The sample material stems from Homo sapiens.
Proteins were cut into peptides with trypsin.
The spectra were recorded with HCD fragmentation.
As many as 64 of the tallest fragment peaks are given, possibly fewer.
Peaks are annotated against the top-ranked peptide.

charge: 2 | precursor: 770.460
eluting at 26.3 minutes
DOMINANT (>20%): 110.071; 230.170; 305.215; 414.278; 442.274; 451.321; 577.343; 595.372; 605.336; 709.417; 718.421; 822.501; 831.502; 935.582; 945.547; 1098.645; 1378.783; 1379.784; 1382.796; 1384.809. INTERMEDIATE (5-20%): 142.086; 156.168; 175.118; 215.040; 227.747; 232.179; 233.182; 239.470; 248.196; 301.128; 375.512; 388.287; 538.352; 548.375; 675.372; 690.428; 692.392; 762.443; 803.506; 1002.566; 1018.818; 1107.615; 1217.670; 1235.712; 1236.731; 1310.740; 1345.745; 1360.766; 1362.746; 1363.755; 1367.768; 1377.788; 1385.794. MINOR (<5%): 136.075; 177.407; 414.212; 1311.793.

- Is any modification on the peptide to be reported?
  Yes. On the peptide: a TMTpro tag on the N-terminus and a TMTpro tag on K8.

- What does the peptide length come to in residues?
  Its length is 8 residues.

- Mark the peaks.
  451.321: y1; 538.352: y2; 595.372: y3; 709.417: y4; 822.501: y5; 935.582: y6; 1098.645: y7; 442.274: b1; 605.336: b2; 718.421: b3; 831.502: b4; 945.547: b5; 1002.566: b6; 692.392: y4-NH3; 414.278: a1; 577.343: a2; 690.428: a3; 803.506: a4; 110.071: imm H; 136.075: imm Y; 305.215: whole tag

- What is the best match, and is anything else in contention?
  (+304.21)-HYILNGSK(+304.21) (confidence 99%)

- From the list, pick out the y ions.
  y1, y2, y3, y4, y5, y6 and y7.